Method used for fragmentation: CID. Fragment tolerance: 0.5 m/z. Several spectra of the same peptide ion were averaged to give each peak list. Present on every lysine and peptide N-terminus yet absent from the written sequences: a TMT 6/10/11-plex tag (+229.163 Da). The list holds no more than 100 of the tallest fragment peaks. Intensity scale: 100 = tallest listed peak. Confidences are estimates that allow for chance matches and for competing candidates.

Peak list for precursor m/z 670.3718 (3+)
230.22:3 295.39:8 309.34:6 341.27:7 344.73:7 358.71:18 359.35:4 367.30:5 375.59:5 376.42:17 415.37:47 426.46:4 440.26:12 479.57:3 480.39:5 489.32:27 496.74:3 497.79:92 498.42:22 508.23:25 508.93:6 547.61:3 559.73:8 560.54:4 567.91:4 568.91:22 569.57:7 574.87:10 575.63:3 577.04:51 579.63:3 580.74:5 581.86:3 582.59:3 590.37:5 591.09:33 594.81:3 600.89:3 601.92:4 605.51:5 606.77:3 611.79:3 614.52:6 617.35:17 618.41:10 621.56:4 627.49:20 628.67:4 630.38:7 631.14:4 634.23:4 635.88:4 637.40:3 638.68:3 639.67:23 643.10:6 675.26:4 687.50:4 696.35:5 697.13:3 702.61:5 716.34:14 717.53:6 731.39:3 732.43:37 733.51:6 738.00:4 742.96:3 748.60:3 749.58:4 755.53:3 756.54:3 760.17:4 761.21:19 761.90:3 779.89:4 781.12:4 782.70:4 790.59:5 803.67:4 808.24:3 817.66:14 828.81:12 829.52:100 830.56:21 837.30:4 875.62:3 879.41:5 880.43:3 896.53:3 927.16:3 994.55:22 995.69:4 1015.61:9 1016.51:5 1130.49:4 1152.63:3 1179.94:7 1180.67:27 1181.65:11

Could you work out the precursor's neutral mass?
2008.094 Da, which is the difference m/z − 1.00728 multiplied by 3.

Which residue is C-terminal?
Lysine [K].

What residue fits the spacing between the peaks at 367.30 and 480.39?
Between the peaks lies a gap of 113.09, matching leucine or isoleucine (L/I), for which the residue mass is 113.08.

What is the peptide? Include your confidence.
HLHVYDWPGGELK
Posterior probability: 99%

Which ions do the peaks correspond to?
376.42: y_1 +K, 489.32: y_2 +L, 618.41: y_3 +E, 732.43: y_5 +GG, 829.52: y_6 +P, 415.37: y_6++, 1015.61: y_7 +W, 508.23: y_7++, 367.30: b_1 +H, 480.39: b_2 +L, 617.35: b_3 +H, 716.34: b_4 +V, 358.71: b_4++, 879.41: b_5 +Y, 440.26: b_5++, 994.55: b_6 +D, 497.79: b_6++, 1180.67: b_7 +W, 591.09: b_7++, 639.67: b_8++ +P, 761.21: b_11++ +GGE, 817.66: b_12++ +L, 717.53: b_4 isotope, 733.51: y_5 isotope, 830.56: y_6 isotope, 880.43: b_5 isotope, 995.69: b_6 isotope, 1016.51: y_7 isotope, 1181.65: b_7 isotope

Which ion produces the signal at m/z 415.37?
The peak at m/z 415.37 is assigned to y_6++, which represents the last 6 residues (PGGELK), charge 2+.

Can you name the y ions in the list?
y1, y2, y3, y5, y6 and y7.

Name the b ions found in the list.
b1, b2, b3, b4, b5, b6, b7, b8, b11 and b12.